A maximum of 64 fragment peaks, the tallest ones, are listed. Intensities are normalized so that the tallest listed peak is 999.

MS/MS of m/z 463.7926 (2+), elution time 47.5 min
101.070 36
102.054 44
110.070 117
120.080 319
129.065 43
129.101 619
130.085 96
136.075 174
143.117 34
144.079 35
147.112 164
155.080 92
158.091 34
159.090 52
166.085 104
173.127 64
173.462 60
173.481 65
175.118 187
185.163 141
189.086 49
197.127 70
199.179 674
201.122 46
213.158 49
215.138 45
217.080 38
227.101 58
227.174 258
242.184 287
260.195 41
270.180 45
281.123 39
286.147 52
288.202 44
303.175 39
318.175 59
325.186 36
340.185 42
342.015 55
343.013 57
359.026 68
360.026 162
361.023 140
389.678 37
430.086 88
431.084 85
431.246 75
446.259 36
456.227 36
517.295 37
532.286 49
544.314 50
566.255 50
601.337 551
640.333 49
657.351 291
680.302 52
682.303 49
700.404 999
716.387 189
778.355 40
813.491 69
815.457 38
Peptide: LIVGLQQR [0.99]
Calculated monoisotopic mass: 925.5709 Da | Explained intensity: 38% | Bonds covered: 6 of 7 | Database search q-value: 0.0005
Fragment matches:
700.404  y6
199.179  a2
601.337  y5
227.174  b2
175.118  y1
813.491  y7
286.147  y2-NH3
544.314  y4
270.180  internal IVG
303.175  y2
101.070  Q immonium
158.091  y1-NH3

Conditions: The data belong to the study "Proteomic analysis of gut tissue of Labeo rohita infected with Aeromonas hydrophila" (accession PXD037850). The sample under study is from Labeo rohita. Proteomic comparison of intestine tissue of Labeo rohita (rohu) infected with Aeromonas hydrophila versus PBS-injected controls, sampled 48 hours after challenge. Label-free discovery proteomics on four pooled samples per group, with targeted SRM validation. SDS lysis, FASP trypsin digestion, C18 tip cleanup; 1 ug peptides on Easy-nLC 1200 with Orbitrap Fusion, 120 min gradient, DDA, label-free quantification. The sample: material: intestine tissue; treatment: vehicle (PBS injection); time: 48 hours post infection. The proteins underwent trypsin digestion. Which instrument and fragmentation? Orbitrap Fusion and HCD.